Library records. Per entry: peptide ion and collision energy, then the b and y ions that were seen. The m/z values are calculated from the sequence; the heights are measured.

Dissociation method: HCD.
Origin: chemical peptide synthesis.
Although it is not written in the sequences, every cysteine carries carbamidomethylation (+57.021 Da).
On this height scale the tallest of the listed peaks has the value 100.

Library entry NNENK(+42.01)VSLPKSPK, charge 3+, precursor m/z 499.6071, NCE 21
"634.864","100" y11(2+)
"570.343","55" y10(2+)
"691.886","37" y12(2+)
"229.093","25" b2
"513.321","18" y9(2+)
"556.345","18" y5
"428.269","16" y8(2+)
"378.734","13" y7(2+)
"756.461","11" y7
"278.676","7" y5(2+)
"358.136","6" b3
"335.218","5" y6(2+)
"642.284","5" b5
"855.530","4" y8
"244.166","3" y2
"331.198","2" y3
"471.238","2" b8(2+)
"741.353","2" b6
"414.696","1" b7(2+)
"472.179","1" b4
"669.429","1" y6

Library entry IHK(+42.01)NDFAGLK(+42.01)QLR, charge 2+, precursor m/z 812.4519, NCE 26
"755.910","100" y12(2+)
"1373.754","84" y11
"251.150","65" b2
"1203.648","50" y10
"421.256","36" b3
"974.578","25" y8
"827.510","19" y7
"1089.605","17" y9
"868.431","13" b7
"650.326","11" b5
"586.367","10" y4
"535.299","8" b4
"687.380","8" y11(2+)
"797.394","8" b6
"175.119","7" y1
"416.262","7" y3
"1208.642","6" b10
"1038.537","5" b9
"288.203","3" y2
"699.451","2" y5
"1336.701","2" b11
"1449.785","2" b12

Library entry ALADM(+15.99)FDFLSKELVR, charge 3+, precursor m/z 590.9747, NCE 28
"793.898","100" y13(2+)
"758.379","34" y12(2+)
"185.128","32" b2
"700.866","17" y11(2+)
"627.348","11" y10(2+)
"731.441","6" y6
"496.300","5" y8(2+)
"256.166","4" b3
"553.814","4" y9(2+)
"175.119","3" y1
"516.314","3" y4
"844.525","3" y7
"366.224","2" y6(2+)
"387.271","2" y3
"644.409","2" y5
"749.368","2" b13(2+)
"850.440","2" y14(2+)
"991.594","2" y8
"1106.620","2" y9
"1253.689","1" y10

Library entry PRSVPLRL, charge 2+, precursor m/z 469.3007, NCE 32
"684.440","100" y6
"403.753","65" b7(2+)
"440.262","64" b4
"650.398","55" b6
"498.340","46" y4
"254.161","42" b2
"269.161","34" b5(2+)
"420.774","18" y7(2+)
"132.102","16" y1
"597.408","16" y5
"341.193","8" b3
"220.634","6" b4(2+)
"288.203","4" y2
"537.314","4" b5
"325.703","3" b6(2+)
"249.674","1" y4(2+)

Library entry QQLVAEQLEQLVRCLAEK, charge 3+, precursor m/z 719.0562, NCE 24
"843.946","100" y14(2+)
"893.480","32" y15(2+)
"950.022","30" y16(2+)
"808.427","25" y13(2+)
"743.906","9" y12(2+)
"257.124","7" b2
"623.335","5" y10(2+)
"679.877","5" y11(2+)
"147.113","2" y1
"370.208","2" b3

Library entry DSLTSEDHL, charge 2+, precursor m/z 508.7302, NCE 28
"701.310","100" y6
"600.262","56" y5
"203.066","24" b2
"814.394","23" y7
"269.161","13" y2
"417.198","10" b4
"384.188","9" y3
"513.230","8" y4
"316.150","7" b3
"407.701","7" y7(2+)
"132.102","2" y1
"351.159","2" y6(2+)

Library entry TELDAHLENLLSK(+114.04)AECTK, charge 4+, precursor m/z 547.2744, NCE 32
"937.441","100" y7
"608.271","97" y5
"231.098","64" b2
"537.234","34" y4
"1023.474","29" b9
"408.191","25" y3
"850.409","25" y6
"469.224","21" y7(2+)
"614.972","20" y15(3+)
"425.708","16" y6(2+)
"512.241","16" b9(2+)
"1050.525","16" y8
"147.113","13" y1
"248.160","12" y2
"1136.558","12" b10
"652.667","11" y16(3+)
"568.783","8" b10(2+)
"909.431","7" b8
"525.766","6" y8(2+)
"455.219","5" b8(2+)
"780.389","5" b7
"864.441","5" y14(2+)
"344.182","4" b3
"695.681","4" y17(3+)
"530.246","3" b5
"582.308","3" y9(2+)
"667.305","3" b6

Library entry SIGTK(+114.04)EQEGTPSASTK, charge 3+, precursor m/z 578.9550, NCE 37
"590.314","100" y6
"748.384","32" y8
"201.123","31" b2
"335.193","26" y3
"493.262","22" y5
"147.113","21" y1
"877.426","19" y9
"248.160","18" y2
"295.661","16" y6(2+)
"730.373","16" b6
"691.362","13" y7
"1134.527","13" y11
"406.230","12" y4
"258.145","10" b3
"494.241","7" b8(2+)
"1005.485","7" y10
"987.474","6" b8

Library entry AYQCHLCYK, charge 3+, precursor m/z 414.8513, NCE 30
"470.207","100" y3
"583.291","84" y4
"720.350","71" y5
"880.380","71" y6
"310.176","63" y2
"586.255","63" y8(2+)
"147.113","58" y1
"360.679","53" y5(2+)
"440.694","50" y6(2+)
"235.108","16" b2
"504.723","16" y7(2+)
"1008.439","5" y7

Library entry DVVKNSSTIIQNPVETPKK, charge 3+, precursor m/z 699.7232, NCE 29
"798.472","100" y7
"912.515","56" y8
"944.505","43" b9
"831.421","38" b8
"1040.573","33" y9
"372.261","29" y3
"399.740","26" y7(2+)
"215.103","18" b2
"473.308","18" y4
"1057.589","14" b10
"147.113","12" y1
"1153.658","12" y10
"602.351","11" y5
"456.761","10" y8(2+)
"472.756","9" b9(2+)
"701.419","9" y6
"520.790","8" y9(2+)
"577.332","8" y10(2+)
"650.349","8" b12(2+)
"314.171","7" b3
"892.499","6" y16(2+)
"556.309","5" b5
"643.341","5" b6
"828.452","5" y15(2+)
"529.298","4" b10(2+)
"942.033","4" y17(2+)
"275.208","3" y2
"416.214","3" b8(2+)
"1185.647","3" b11
"1299.690","3" b12
"442.266","2" b4
"593.327","2" b11(2+)
"698.875","2" b13(2+)

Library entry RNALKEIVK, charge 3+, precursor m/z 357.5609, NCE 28
"342.188","100" b3
"455.272","94" b4
"147.113","53" y1
"356.709","49" b6(2+)
"488.308","41" y4
"413.251","39" b7(2+)
"616.403","34" y5
"583.367","32" b5
"712.410","32" b6
"246.181","29" y2
"271.151","17" b2
"359.265","15" y3
"462.785","8" b8(2+)
"825.494","6" b7
"308.705","5" y5(2+)
"729.487","2" y6
"365.247","1" y6(2+)